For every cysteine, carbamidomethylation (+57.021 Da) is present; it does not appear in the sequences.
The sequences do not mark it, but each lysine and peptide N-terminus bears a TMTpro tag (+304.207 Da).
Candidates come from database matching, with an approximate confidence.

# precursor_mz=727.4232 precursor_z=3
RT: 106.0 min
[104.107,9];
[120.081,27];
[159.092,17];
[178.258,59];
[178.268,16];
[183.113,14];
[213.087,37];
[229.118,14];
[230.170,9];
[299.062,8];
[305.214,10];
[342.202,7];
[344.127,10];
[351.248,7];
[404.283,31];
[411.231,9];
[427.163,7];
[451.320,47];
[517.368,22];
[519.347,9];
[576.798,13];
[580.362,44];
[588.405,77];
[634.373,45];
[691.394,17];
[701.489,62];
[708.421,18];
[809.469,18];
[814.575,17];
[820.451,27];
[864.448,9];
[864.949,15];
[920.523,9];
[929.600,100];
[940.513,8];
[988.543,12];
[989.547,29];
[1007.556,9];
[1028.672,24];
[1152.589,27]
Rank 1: VLALLDVPDMTQEK [secure, 99%]
Modified residues: only the fixed ones; Formula: C85[13C]14H168N18[15N]4O29S; Calculated mass: 2179.2419 Da; Mass error: +2.7 ppm; Matched intensity: 64%; Bond coverage: 12 of 13; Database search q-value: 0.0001; Source protein: Golgi-resident adenosine 3',5'-bisphosphate 3'-phosphatase (Bpnt2, Q80V26); Position in protein: 271-284; Neutral mass: 2179.248 Da
What each peak is: 451.32 -> y1 | 580.36 -> y2 | 708.42 -> y3 | 809.47 -> y4 | 940.51 -> y5 | 1152.59 -> y7 | 576.80 -> y7++ | 404.28 -> b1 | 517.37 -> b2 | 588.41 -> b3 | 701.49 -> b4 | 814.58 -> b5 | 929.60 -> b6 | 1028.67 -> b7 | 691.39 -> y3-NH3 | 213.09 -> int. PD | 229.12 -> int. LD | 342.20 -> int. LLD | 344.13 -> int. PDM | 305.21 -> tag ion

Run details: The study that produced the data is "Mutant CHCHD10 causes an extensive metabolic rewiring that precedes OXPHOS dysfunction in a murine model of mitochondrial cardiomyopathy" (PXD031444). The sample was prepared from Mus musculus. Conditions of this sample: material: heart. Proteolysis was carried out with trypsin. The instrument in this experiment was Orbitrap Fusion Lumos; ions were fragmented by HCD.